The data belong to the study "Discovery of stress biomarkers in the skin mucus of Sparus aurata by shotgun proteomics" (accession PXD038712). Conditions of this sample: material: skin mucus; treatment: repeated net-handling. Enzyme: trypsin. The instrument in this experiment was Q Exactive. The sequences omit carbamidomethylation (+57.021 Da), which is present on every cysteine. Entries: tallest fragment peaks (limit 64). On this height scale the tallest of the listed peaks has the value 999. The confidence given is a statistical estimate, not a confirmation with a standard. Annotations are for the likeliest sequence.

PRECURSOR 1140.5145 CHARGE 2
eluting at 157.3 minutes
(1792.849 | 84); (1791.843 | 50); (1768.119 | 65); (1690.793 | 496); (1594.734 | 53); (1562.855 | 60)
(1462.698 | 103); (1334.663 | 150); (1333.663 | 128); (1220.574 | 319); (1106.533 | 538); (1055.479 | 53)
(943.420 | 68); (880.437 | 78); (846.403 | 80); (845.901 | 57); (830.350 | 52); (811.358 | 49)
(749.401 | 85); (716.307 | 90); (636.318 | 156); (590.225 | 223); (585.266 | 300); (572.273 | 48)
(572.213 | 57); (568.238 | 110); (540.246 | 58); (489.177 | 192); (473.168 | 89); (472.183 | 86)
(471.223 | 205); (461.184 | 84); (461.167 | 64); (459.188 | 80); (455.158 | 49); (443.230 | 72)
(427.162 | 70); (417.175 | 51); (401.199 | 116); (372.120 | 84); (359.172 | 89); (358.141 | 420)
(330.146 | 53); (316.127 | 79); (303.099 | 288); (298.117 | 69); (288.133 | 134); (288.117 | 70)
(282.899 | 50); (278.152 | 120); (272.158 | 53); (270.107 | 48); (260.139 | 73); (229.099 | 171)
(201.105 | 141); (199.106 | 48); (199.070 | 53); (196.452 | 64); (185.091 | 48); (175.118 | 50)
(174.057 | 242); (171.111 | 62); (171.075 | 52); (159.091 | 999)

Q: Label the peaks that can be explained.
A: 278.152: y2 +MK; 636.318: y5 +NML; 749.401: y6 +L; 880.437: y7 +M; 1106.533: y9 +PE; 1220.574: y10 +N; 1333.663: y11 +I; 1462.698: y12 +E; 1690.793: y14 +PM; 845.901: y14^2; 1791.843: y15 +T; 174.057: b1 +[+42.0106]-M; 303.099: b2 +E; 489.177: b3 +W; 590.225: b4 +T; 572.213: b4-H2O; 461.184: a3; 171.111: int(TP-CO); 199.106: int(TP); 201.105: int(PM-CO); 229.099: int(PM); 260.139: int(WT-CO); 288.133: int(WT); 298.117: int(EW-H2O); 316.127: int(EW); 330.146: int(TPM); 358.141: int(PME); 359.172: int(MLN); 417.175: int(EWT); 459.188: int(TPME); 471.223: int(PMEI); 472.183: int(NPEM); 585.266: int(PMEIN); 716.307: int(PEMLNM); 159.091: immonium W; 846.403: y14^2 iso1; 1334.663: y11 iso1; 1792.849: y15 iso1

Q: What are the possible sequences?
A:
1. [+42.0106]-MEWTPMEINPEMLNMLMK (prob. 99%)

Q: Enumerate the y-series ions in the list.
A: y2, y5, y6, y7, y9, y10, y11, y12, y14 and y15.

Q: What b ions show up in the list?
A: b1, b2, b3 and b4.

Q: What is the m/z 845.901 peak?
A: At m/z 845.901 the ion is y14^2, which denotes the last 14 residues (PMEINPEMLNMLMK), charge 2+.